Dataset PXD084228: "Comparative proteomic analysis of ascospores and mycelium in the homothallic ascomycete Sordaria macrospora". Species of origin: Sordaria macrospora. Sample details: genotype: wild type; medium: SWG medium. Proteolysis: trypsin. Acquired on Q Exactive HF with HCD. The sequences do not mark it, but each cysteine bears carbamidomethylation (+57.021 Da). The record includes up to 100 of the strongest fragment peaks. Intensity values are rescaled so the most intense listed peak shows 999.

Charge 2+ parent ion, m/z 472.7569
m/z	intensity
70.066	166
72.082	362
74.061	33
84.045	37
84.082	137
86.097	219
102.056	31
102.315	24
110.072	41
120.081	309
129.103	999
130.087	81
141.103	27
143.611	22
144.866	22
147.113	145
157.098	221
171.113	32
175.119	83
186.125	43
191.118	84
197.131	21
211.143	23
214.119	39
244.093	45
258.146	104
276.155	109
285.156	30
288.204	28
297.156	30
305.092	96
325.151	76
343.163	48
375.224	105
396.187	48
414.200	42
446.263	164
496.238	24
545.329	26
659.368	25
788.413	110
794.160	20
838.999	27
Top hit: GVENVAVEK (99%)
Modifications: none | Monoisotopic mass: 943.4975 Da | Matched intensity: 69% | Bonds covered: 7 of 8 | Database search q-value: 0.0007 | Taxon: Sordaria macrospora | Order not shown by the fragments: G1-V2
Peak identities:
* 72.082 = immonium V
* 84.045 = immonium E-H2O
* 84.082 = immonium K-NH3
* 102.056 = immonium E
* 129.103 = a2
* 130.087 = y1-NH3
* 147.113 = y1
* 157.098 = b2
* 171.113 = internal VA
* 186.125 = internal NV-CO
* 214.119 = internal NV
* 244.093 = internal EN
* 258.146 = a3
* 276.155 = y2
* 285.156 = internal NVA
* 325.151 = internal VEN-H2O
* 343.163 = internal VEN
* 375.224 = y3
* 414.200 = internal ENVA
* 446.263 = y4
* 545.329 = y5
* 659.368 = y6
* 788.413 = y7